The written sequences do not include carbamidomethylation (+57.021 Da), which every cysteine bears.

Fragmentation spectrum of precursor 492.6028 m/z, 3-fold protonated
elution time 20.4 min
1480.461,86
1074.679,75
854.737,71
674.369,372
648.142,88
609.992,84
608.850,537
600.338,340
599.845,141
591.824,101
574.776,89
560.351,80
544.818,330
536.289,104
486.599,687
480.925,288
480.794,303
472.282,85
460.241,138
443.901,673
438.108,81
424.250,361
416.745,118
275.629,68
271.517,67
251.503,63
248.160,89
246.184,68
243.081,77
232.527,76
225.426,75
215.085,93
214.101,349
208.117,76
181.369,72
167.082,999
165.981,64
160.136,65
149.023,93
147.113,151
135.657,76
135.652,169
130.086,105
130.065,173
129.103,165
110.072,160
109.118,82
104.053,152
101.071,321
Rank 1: QMQQIRMSLRGK
Confidence in the match: high, 99%
Chemical formula: C60H110N22O17S2
Calculated monoisotopic mass: 1474.7861 Da
Mass error: +0.3 ppm
Bonds covered: 7 of 11
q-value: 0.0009
Neutral mass: 1474.787 Da
Explained peaks: 101.071 is a1; 104.053 is imm. M; 129.103 is y1-H2O; 130.086 is y1-NH3; 147.113 is y1; 243.081 is b2-NH3; 424.250 is y7 2+; 472.282 is y8-NH3 2+; 480.794 is y8 2+; 486.599 is parent-H2O 3+; 544.818 is y9 2+; 560.351 is y5; 599.845 is y10-H2O 2+; 600.338 is y10-NH3 2+; 608.850 is y10 2+; 674.369 is y11 2+

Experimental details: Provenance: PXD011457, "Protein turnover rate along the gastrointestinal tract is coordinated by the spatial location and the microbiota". This sample is of Mus musculus origin. Sample conditions: fraction: SAX fraction pH 3. Proteolytic enzyme: trypsin. Ions fragmented via HCD.